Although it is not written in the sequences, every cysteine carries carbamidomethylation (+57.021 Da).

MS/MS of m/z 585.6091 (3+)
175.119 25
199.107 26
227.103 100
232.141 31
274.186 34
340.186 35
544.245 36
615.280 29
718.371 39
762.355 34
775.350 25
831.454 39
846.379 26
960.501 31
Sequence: GRGASDAFFADVEAEGR
P(correct): 0.90
Alternatives: none
Modified residues: none
Elemental formula: C74H111N23O27
Theoretical neutral mass: 1753.8020 Da
Precursor mass error: +2.0 ppm
Explained intensity: 41%
Measured neutral mass: 1753.805 Da
Order taken from the database: G1-D6, D11-E15
Interpreted peaks: 544.245 (b6); 762.355 (b8); 232.141 (y2); 615.280 (b7); 846.379 (y8); 775.350 (y7); 175.119 (y1)
Likely interfering peptide: LPELTVDEVR/2 at m/z 585.82, with 274.186 (y2); 340.186 (b3); 718.371 (y6); 831.454 (y7); 960.501 (y8)

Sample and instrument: The sample was obtained from Microbacterium sp. LEw-1055. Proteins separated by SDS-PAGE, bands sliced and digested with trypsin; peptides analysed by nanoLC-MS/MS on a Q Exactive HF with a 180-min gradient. The sample: strain: Viu22. Peptides were generated by digestion with trypsin. Acquisition instrument: Q Exactive HF.